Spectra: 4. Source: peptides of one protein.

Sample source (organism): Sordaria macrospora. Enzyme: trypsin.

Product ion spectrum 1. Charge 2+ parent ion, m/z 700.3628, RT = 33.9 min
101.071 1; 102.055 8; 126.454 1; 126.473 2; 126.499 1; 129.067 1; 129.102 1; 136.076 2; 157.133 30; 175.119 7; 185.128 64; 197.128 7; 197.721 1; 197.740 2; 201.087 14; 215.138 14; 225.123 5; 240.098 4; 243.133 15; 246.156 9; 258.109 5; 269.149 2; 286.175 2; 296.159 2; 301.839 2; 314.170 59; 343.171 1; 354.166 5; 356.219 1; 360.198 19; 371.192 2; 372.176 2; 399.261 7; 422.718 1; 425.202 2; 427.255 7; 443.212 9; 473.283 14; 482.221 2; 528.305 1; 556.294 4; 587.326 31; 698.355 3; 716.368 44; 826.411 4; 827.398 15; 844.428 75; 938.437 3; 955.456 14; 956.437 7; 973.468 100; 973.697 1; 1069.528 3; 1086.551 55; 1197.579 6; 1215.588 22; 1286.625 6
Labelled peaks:
ion	m/z
y1 +R	175.119
y2 +A	246.156
y3 +N	360.198
y4 +L	473.283
y5 +N	587.326
y6 +E	716.368
y7 +Q	844.428
y7(2+)	422.718
y8 +E	973.468
y9 +L	1086.551
y10 +E	1215.588
y11 +A	1286.625
b2 +LA	185.128
b3 +E	314.170
b4 +L	427.255
b5 +E	556.294
y3-NH3	343.171
y6-H2O	698.355
y7-H2O	826.411
y7-NH3	827.398
y8-H2O	955.456
y8-NH3	956.437
y9-NH3	1069.528
y10-H2O	1197.579
b3-H2O	296.159
a2	157.133
a3	286.175
a4	399.261
a5	528.305
internal AE	201.087
internal EL-CO	215.138
internal EL-H2O	225.123
internal EQ-H2O	240.098
internal EL	243.133
internal EQ	258.109
internal ELE-H2O	354.166
internal LEQ	371.192
internal ELE	372.176
internal AELE	443.212
imm Q	101.071
imm E	102.055
Peptide: LAELEQENLNAR - near certain

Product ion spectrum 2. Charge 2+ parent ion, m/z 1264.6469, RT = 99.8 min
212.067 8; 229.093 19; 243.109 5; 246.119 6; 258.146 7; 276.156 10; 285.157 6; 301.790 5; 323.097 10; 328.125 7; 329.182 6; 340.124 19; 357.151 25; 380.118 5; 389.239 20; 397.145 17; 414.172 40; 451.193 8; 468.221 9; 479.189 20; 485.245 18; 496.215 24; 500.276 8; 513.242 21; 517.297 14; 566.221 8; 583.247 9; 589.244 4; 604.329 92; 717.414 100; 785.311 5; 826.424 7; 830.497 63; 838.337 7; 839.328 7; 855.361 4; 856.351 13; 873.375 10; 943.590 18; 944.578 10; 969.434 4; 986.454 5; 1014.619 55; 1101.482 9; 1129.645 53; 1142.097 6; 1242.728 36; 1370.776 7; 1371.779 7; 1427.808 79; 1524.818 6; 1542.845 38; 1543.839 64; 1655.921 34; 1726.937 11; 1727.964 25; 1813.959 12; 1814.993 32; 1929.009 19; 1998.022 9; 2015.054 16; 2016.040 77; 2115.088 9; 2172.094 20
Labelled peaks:
ion	m/z
y2 +EK	276.156
y3 +L	389.239
y4 +Q	517.297
y5 +S	604.329
y6 +L	717.414
y7 +I	830.497
y8 +L	943.590
y9 +A	1014.619
y10 +D	1129.645
y11 +L	1242.728
y12 +Q	1370.776
y13 +G	1427.808
y14 +D	1542.845
y15 +L	1655.921
y16 +A	1726.937
y18 +DS	1929.009
y19 +S	2016.040
b2 +NN	229.093
b3 +Q	357.151
b4 +G	414.172
b5 +V	513.242
b9	873.375
b10 +L	986.454
b11 +D	1101.482
y2-H2O	258.146
y4-NH3	500.276
y14-H2O	1524.818
y19-H2O	1998.022
y22-NH3(2+)	1142.097
b2-NH3	212.067
b3-NH3	340.124
b4-NH3	397.145
b5-NH3	496.215
b6-NH3	583.247
b8-NH3	785.311
b9-H2O	855.361
b9-NH3	856.351
b10-NH3	969.434
a5	485.245
internal NQ	243.109
internal QGV	285.157
internal LSQ	329.182
y12 isotope	1371.779
y14 isotope	1543.839
Peptide: NNQGVSDSALDGQLDALILSQLEK - near certain

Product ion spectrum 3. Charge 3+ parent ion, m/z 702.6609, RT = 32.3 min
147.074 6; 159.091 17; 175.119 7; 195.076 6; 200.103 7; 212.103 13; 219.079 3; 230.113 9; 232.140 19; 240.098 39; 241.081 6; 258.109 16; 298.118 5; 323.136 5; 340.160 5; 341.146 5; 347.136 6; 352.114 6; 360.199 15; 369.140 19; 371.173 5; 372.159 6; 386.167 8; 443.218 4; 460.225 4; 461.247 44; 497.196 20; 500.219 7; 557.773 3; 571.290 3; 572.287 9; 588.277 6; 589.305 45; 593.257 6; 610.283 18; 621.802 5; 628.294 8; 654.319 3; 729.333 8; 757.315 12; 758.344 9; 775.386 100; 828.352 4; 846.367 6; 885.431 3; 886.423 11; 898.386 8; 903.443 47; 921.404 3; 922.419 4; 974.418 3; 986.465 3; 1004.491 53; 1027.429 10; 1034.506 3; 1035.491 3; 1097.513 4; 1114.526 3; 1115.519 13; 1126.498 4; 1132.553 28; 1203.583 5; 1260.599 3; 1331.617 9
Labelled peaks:
ion	m/z
y1 +R	175.119
y2 +G	232.140
y3 +Q	360.199
y4 +T	461.247
y5 +Q	589.305
y6 +W	775.386
y7 +Q	903.443
y8 +T	1004.491
y9 +Q	1132.553
y10 +Q	1260.599
b2 +EQ	258.109
b5 +EQL	628.294
b7 +M[+15.9949]A	846.367
b8 +Q	974.418
y5-H2O	571.290
y7-H2O	885.431
y7-NH3	886.423
y7-H2O(2+)	443.218
y9-NH3	1115.519
y9-H2O(2+)	557.773
y10-H2O(2+)	621.802
b2-H2O	240.098
b2-NH3	241.081
b3-H2O	369.140
b4-H2O	497.196
b5-H2O	610.283
b6-H2O	757.315
b7-H2O	828.352
a2	230.113
internal AQ	200.103
internal M[+15.9949]A	219.079
internal M[+15.9949]AQ	347.136
internal QEQ	386.167
internal QLM[+15.9949]A	460.225
imm W	159.091
Peptide: EQEQLM[+15.9949]AQQTQWQTQGR - near certain
Probable co-eluting peptide: YDVEEDGTFSSR (2+, m/z 702.80): y6 654.319, y8 898.386, y9 1027.429, y10 1126.498

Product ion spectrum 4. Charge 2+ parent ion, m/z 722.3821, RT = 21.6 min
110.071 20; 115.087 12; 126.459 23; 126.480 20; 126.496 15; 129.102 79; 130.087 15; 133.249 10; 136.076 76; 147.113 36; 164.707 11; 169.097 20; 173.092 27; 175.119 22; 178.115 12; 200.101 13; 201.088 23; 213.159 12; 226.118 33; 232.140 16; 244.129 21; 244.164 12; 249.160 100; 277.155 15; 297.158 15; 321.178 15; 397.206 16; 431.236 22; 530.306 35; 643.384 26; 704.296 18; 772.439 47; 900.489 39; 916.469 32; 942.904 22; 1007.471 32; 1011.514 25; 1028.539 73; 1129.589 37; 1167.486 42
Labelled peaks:
ion	m/z
y1 +R	175.119
y2 +G	232.140
y4 +QA	431.236
y5 +V	530.306
y6 +I	643.384
y7 +E	772.439
y8 +Q	900.489
y9 +Q	1028.539
y10 +T	1129.589
b3 +AAT	244.129
y9-NH3	1011.514
b3-H2O	226.118
b4-H2O	297.158
a2	115.087
Peptide: AATATQQEIVQAGR - near certain

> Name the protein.
Cytoskeleton assembly control protein SLA2 (SMACR_05400, A0A8S8ZMF4).

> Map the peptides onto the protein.
EQEQLMAQQTQWQTQGR (364-380), LAELEQENLNAR (381-392), NNQGVSDSALDGQLDALILSQLEK (619-642), AATATQQEIVQAGR (878-891).

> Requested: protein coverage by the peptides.
Coverage = 67/1053 residues = 6%.